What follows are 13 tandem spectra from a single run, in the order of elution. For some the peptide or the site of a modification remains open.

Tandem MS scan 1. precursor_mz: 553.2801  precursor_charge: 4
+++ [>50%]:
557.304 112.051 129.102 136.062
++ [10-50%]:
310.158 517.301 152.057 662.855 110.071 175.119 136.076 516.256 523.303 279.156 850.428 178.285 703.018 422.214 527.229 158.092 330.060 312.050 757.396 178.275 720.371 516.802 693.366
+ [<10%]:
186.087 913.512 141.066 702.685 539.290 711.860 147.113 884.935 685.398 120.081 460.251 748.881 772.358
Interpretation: NAQKSNQN(deam)GK(bio)DLKPSTPR
Confidence in the match: 35%
Lower-ranked matches: none of these (65%)
Observed mass: 2209.091 Da
Annotated peaks:
175.12 → y1
460.25 → y4
557.30 → y5
279.16 → y5++
685.40 → y6
913.51 → y8
662.86 → y10++
720.37 → y11++
884.94 → y14++
186.09 → b2
539.29 → y5-H2O
711.86 → y11-NH3++
158.09 → a2
527.23 → int N(deam)GK(bio)

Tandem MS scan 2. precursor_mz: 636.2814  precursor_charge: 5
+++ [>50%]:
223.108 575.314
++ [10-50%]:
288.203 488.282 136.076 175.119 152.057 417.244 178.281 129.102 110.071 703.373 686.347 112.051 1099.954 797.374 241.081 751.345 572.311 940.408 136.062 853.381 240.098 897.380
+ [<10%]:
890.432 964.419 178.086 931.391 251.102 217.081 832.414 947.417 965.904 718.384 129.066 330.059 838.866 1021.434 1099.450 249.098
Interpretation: SYPREYGSQEGKHEYDDSSEEQSAEIR via the M+1 peak
Confidence in the match: 90%
Calculated monoisotopic mass: 3175.3603 Da
Source protein: Isoform 2 of RNA-binding protein 10 (Rbm10, Q99KG3-2)
Observed mass: 3176.371 Da (M+1 peak)
Annotated peaks:
175.12 → y1
288.20 → y2
417.24 → y3
488.28 → y4
575.31 → y5
703.37 → y6
832.41 → y7
251.10 → b2
853.38 → b7
940.41 → b8
1021.43 → b17++
686.35 → y6-NH3
751.35 → b13-H2O++
1099.45 → b19-H2O++
1099.95 → b19-NH3++
223.11 → a2
217.08 → int SE
110.07 → immonium H
136.08 → immonium Y

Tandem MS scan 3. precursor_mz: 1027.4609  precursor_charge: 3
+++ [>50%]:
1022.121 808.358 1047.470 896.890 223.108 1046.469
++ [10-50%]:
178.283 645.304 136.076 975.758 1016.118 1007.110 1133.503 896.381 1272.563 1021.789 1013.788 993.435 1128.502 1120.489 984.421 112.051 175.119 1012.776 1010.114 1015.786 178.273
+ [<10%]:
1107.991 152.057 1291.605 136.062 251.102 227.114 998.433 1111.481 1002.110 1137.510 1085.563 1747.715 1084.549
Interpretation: SYSR(me2)GGGDQGYGSGRYDSRPGGYGYGYGR
Confidence in the match: 35%
Lower-ranked matches: none of these (65%)
Observed mass: 3079.361 Da
Annotated peaks:
175.12 → y1
1046.47 → y10
645.30 → y12++
251.10 → b2
808.36 → b8
993.44 → b10
896.38 → b17++
1272.56 → y12-NH3
1128.50 → y21-NH3++
223.11 → a2
1021.79 → prec-NH3+++
136.08 → immonium Y
896.89 → b17++ isotope
1047.47 → y10 isotope

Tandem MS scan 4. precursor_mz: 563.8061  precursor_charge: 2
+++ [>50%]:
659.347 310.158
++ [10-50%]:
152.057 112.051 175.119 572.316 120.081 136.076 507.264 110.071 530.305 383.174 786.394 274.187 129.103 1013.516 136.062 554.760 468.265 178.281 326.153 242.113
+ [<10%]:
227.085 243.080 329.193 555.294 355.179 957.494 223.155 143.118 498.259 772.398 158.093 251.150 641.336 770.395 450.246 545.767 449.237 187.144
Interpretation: LK(bio)SGSGPVR
Confidence in the match: 90%
Calculated monoisotopic mass: 1125.5965 Da
Observed mass: 1125.598 Da
Annotated peaks:
175.12 → y1
274.19 → y2
572.32 → y6
659.35 → y7
1013.52 → y8
507.26 → y8++
468.27 → b2
555.29 → b3
158.09 → y1-NH3
641.34 → y7-H2O
242.11 → int SGP

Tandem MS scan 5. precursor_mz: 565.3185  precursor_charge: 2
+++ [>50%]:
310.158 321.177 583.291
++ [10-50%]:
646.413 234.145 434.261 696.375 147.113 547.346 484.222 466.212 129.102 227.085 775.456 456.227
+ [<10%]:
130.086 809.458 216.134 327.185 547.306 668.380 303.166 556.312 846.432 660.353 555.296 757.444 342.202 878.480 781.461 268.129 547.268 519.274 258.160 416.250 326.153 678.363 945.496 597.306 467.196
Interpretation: K(bio)EVLISSK
Confidence in the match: 90%
Calculated monoisotopic mass: 1128.6213 Da
Source protein: Telomere-associated protein RIF1 (Rif1, Q6PR54)
Observed mass: 1128.622 Da
Annotated peaks:
147.11 → y1
234.15 → y2
321.18 → y3
434.26 → y4
547.35 → y5
646.41 → y6
775.46 → y7
484.22 → b2
583.29 → b3
696.38 → b4
809.46 → b5
129.10 → y1-H2O
130.09 → y1-NH3
216.13 → y2-H2O
303.17 → y3-H2O
416.25 → y4-H2O
757.44 → y7-H2O
466.21 → b2-H2O
467.20 → b2-NH3
678.36 → b4-H2O
878.48 → b6-H2O
327.19 → a1
456.23 → a2
555.30 → a3
668.38 → a4
781.46 → a5
556.31 → prec-H2O++
342.20 → int EVL

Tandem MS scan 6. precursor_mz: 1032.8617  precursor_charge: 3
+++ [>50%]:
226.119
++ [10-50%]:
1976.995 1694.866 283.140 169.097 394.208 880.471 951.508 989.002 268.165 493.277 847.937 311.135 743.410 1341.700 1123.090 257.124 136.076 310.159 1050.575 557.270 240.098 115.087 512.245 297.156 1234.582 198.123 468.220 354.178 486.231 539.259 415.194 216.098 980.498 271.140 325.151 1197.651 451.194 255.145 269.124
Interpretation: ASQQAAAPQPAVPGQPQQGSFVAHK(bio)EIK
Confidence in the match: 40%
Lower-ranked matches: none of these (60%)
Observed mass: 3095.563 Da
Annotated peaks:
743.41 → y4
880.47 → y5
951.51 → y6
1050.58 → y7
1197.65 → y8
1341.70 → y10
1694.87 → y13
847.94 → y13++
1977.00 → y16
989.00 → y16++
415.19 → b4
486.23 → b5
557.27 → b6
980.50 → y16-NH3++
269.12 → b3-H2O
468.22 → b5-H2O
539.26 → b6-H2O
169.10 → int AP
198.12 → int PQ-CO
216.10 → int SQ
226.12 → int PQ
257.12 → int QQ
268.17 → int PAV
271.14 → int QAA
283.14 → int PGQ
297.16 → int APQ
354.18 → int QPQ
394.21 → int APQP
493.28 → int PQPAV

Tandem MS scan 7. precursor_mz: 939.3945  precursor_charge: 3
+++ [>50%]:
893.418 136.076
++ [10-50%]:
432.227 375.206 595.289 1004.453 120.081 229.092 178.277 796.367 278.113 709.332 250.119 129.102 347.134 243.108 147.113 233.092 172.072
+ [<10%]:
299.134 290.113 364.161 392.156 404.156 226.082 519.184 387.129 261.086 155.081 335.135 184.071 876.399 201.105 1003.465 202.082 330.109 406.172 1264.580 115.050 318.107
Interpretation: GGNYGSGSYNDFGNYNQQPSNYGPMK
Confidence in the match: 90%
Calculated monoisotopic mass: 2815.1569 Da
Source protein: Heterogeneous nuclear ribonucleoproteins A2/B1 (Hnrnpa2b1, O88569)
Observed mass: 2815.162 Da
Annotated peaks:
147.11 → y1
375.21 → y3
432.23 → y4
595.29 → y5
709.33 → y6
796.37 → y7
893.42 → y8
115.05 → b2
229.09 → b3
392.16 → b4
129.10 → y1-H2O
876.40 → y8-NH3
1003.47 → y9-H2O
1004.45 → y9-NH3
519.18 → b6-NH3
364.16 → a4
155.08 → int GP
172.07 → int GN
184.07 → int SN-H2O
202.08 → int SN
243.11 → int NQ
250.12 → int NY-CO
278.11 → int NY
299.13 → int PSN
335.14 → int GNY
406.17 → int YNQ
120.08 → immonium F
136.08 → immonium Y

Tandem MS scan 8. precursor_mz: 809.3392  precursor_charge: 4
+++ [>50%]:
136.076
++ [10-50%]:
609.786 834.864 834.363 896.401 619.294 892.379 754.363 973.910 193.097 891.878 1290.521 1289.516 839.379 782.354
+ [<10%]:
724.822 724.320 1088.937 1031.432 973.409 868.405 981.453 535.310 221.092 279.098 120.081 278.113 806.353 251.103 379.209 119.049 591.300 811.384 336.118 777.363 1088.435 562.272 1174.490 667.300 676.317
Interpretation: RGAYGGGYGGYDDYN(deam)GYNDGYGFGSDRFGR
Confidence in the match: 95%
Calculated monoisotopic mass: 3233.3136 Da
Source protein: Heterogeneous nuclear ribonucleoprotein H (Hnrnph1, O35737)
Observed mass: 3233.328 Da
Annotated peaks:
379.21 → y3
535.31 → y4
609.79 → y11++
667.30 → y12++
724.32 → y13++
834.36 → y15++
891.88 → y16++
973.41 → y17++
1088.44 → y19++
562.27 → b6
619.29 → b7
782.35 → b8
839.38 → b9
896.40 → b10
1174.49 → b12
1289.52 → b13
777.36 → y7-NH3
981.45 → y9-NH3
591.30 → a7
754.36 → a8
811.38 → a9
868.41 → a10
193.10 → int YG-CO
221.09 → int YG
251.10 → int YD-CO
278.11 → int YN
279.10 → int YD
336.12 → int GYD
120.08 → immonium F
136.08 → immonium Y
724.82 → y13++ isotope
834.86 → y15++ isotope
892.38 → y16++ isotope
973.91 → y17++ isotope
1088.94 → y19++ isotope
1290.52 → b13 isotope

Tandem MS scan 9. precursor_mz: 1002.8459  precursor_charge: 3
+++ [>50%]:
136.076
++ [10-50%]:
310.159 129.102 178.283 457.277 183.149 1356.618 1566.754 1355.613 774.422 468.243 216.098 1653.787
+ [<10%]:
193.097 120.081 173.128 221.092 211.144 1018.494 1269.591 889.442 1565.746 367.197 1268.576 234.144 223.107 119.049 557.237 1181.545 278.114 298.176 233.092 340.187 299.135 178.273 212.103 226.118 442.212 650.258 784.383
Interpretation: SLKQPLEQSQTISPLSSYEDSK(bio)VSK via the M+1 peak
Confidence in the match: 40%
Lower-ranked matches: none of these (60%)
Observed mass: 3005.516 Da (M+1 peak)
Annotated peaks:
234.14 → y2
774.42 → y5
889.44 → y6
1018.49 → y7
1181.55 → y8
1268.58 → y9
1355.61 → y10
1565.75 → y12
457.28 → b4
129.10 → y1-H2O
173.13 → a2
298.18 → int ISP
340.19 → int PLE
468.24 → int QPLE
557.24 → int DSK(bio)
136.08 → immonium Y
1356.62 → y10 isotope
1566.75 → y12 isotope

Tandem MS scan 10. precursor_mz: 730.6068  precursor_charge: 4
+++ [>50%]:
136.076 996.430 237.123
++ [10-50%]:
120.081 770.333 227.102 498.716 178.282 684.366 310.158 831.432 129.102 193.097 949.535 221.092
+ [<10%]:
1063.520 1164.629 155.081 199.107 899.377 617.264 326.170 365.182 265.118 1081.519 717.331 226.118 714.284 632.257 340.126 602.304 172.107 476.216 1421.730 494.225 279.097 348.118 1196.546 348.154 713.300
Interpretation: TYDPFSRNPLFC(cam)GAENTTLW(diox)ELKK
Confidence in the match: 35%
Lower-ranked matches: none of these (65%)
Observed mass: 2918.398 Da
Annotated peaks:
949.54 → y7
1164.63 → y9
1421.73 → y12
265.12 → b2
129.10 → y1-H2O
237.12 → a2
602.30 → int PFSRN
120.08 → immonium F
136.08 → immonium Y

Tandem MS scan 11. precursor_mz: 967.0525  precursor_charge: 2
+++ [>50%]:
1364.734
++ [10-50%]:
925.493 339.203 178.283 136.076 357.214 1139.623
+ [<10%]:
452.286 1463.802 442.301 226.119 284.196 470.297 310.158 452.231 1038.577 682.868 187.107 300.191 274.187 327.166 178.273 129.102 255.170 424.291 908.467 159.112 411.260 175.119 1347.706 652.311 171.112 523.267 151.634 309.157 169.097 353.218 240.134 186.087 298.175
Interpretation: SVLGLVPQTLPK(bio)AEVR
Confidence in the match: 90%
Calculated monoisotopic mass: 1932.0867 Da
Source protein: Zinc finger protein 687 (Znf687, Q9D2D7)
Observed mass: 1932.090 Da
Annotated peaks:
175.12 → y1
274.19 → y2
925.49 → y6
1038.58 → y7
1139.62 → y8
1364.73 → y10
682.87 → y10++
1463.80 → y11
187.11 → b2
300.19 → b3
357.21 → b4
470.30 → b5
908.47 → y6-NH3
1347.71 → y10-NH3
169.10 → b2-H2O
339.20 → b4-H2O
452.29 → b5-H2O
159.11 → a2
442.30 → a5
171.11 → int LG
226.12 → int PQ
284.20 → int LGL
309.16 → int PQT-H2O
327.17 → int PQT
452.23 → int PK(bio)
523.27 → int PK(bio)A
652.31 → int PK(bio)AE

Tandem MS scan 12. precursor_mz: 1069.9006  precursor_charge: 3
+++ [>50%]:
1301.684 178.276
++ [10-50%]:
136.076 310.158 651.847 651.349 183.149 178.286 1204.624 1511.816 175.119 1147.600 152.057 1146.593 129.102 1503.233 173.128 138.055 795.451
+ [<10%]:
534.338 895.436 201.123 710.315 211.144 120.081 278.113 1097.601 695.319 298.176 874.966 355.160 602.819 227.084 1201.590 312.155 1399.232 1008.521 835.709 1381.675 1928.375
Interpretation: SLPLPN(deam)EK(bio)TVLYNPLPPKNESDVFLR
Confidence in the match: 20%
Lower-ranked matches: SLPLPNEK(bio)TVLYN(deam)PLPPKNESDVFLR (10%); SLPLPNEK(bio)TVLYNPLPPKNESDVFLR via the M+1 peak (10%); none of these (60%)
Deamidation and a 13C precursor both add about 1 Da.
Observed mass: 3206.680 Da
Annotated peaks for the first candidate:
175.12 → y1
534.34 → y4
1204.62 → y10
602.82 → y10++
1301.68 → y11
651.35 → y11++
1511.82 → y13
201.12 → b2
298.18 → b3
173.13 → a2
183.15 → int LP-CO
211.14 → int LP
278.11 → int YN
120.08 → immonium F
136.08 → immonium Y
651.85 → y11++ isotope

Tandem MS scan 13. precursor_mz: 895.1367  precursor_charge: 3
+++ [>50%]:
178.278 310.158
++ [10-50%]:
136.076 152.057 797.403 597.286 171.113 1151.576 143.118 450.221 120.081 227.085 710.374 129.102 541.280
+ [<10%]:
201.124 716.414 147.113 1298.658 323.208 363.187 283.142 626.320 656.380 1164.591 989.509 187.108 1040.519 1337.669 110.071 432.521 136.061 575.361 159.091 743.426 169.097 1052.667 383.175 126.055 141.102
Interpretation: AVVSPPKFVFGSESVK(bio)SIFSSEK via the M+1 peak
Confidence in the match: 40%
Lower-ranked matches: none of these (60%)
Observed mass: 2682.388 Da (M+1 peak)
Annotated peaks:
147.11 → y1
363.19 → y3
450.22 → y4
597.29 → y5
710.37 → y6
797.40 → y7
1151.58 → y8
1337.67 → y10
171.11 → b2
129.10 → y1-H2O
143.12 → a2
323.21 → int PPK
541.28 → int SVK(bio)
716.41 → int PPKFVF
120.08 → immonium F

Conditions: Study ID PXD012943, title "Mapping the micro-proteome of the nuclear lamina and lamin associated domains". Sample organism: Mus musculus. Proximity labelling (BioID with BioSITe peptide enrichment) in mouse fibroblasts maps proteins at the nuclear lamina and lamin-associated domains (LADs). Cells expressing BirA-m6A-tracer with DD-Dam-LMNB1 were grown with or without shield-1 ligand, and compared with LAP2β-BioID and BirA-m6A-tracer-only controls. Nuclei isolated, lysed in urea, trypsin digested, biotinylated peptides enriched with anti-biotin antibody (BioSITe), C18 desalted; nanoLC-MS/MS on Orbitrap Fusion Lumos, 95 min gradient, HCD. enzyme=trypsin. The technique used to fragment the peptides was HCD.